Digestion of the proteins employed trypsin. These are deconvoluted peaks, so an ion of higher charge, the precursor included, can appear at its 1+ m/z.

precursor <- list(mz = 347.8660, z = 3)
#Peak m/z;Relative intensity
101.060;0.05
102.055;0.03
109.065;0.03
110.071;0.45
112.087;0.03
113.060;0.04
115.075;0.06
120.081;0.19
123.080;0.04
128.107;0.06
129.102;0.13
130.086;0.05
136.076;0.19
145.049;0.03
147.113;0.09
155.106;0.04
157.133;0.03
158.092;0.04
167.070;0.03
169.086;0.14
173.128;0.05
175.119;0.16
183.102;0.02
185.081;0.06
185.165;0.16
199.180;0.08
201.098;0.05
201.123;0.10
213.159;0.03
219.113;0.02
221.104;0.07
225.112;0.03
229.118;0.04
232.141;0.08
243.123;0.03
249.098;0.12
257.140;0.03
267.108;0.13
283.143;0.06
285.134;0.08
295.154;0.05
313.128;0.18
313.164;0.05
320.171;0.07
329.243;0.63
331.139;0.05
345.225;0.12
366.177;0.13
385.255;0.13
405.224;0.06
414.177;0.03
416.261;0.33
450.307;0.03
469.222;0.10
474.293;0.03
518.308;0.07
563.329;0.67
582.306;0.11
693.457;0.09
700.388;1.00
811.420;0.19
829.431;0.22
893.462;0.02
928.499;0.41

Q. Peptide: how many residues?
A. Peptide length = 9 residues.

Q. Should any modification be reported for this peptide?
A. Modifications to report: none.

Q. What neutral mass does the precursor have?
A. Neutral mass: 1040.576 Da; formula: (m/z − 1.00728) × 3.

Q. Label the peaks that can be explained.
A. 175.12 [y1], 232.14 [y2], 345.23 [y3], 416.26 [y4], 563.33 [y5], 700.39 [y6], 829.43 [y7], 928.50 [y8], 213.16 [b2], 158.09 [y1-NH3], 811.42 [y7-H2O], 185.17 [a2], 201.12 [internal-VE-CO], 219.11 [internal-FA], 229.12 [internal-VE], 249.10 [internal-EH-H2O], 257.14 [internal-HF-CO], 267.11 [internal-EH], 285.13 [internal-HF], 366.18 [internal-VEH], 414.18 [internal-EHF], 102.06 [imm. E], 110.07 [imm. H], 112.09 [imm. R-NH3], 120.08 [imm. F]

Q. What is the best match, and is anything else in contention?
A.
1) IVEHFALGR, probability 0.99

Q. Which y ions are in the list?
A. y1, y2, y3, y4, y5, y6, y7 and y8.